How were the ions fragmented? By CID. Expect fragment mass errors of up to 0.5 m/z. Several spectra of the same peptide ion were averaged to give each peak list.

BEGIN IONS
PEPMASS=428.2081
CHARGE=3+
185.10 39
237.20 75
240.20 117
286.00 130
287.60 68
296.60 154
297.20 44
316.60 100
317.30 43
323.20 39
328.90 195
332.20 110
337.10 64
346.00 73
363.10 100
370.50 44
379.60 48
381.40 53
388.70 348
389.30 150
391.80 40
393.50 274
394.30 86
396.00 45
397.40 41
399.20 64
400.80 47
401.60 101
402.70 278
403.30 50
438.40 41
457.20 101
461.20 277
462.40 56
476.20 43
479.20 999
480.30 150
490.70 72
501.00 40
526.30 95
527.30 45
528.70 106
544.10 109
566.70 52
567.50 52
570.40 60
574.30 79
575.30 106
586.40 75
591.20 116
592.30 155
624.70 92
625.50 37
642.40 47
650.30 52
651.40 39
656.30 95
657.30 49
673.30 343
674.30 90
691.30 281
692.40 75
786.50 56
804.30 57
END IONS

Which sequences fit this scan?
1) EREEFLATC[Carbamidomethyl]K	99%

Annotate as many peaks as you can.
mz,ion
479.20,y_4
673.30,b_5-H2O
691.30,b_5
402.70,b_6^2
461.20,y_4-H2O
592.30,y_5
296.60,y_5^2
480.30,y_4 iso1
286.00,b_2
240.20,y_4^2
544.10,b_4
575.30,y_5-NH3
526.30,b_4-H2O
674.30,b_5-H2O iso1
574.30,y_5-H2O
692.40,b_5 iso1
804.30,b_6
462.40,y_4-H2O iso1
527.30,b_4-H2O iso1

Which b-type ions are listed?
b2, b4, b5 and b6.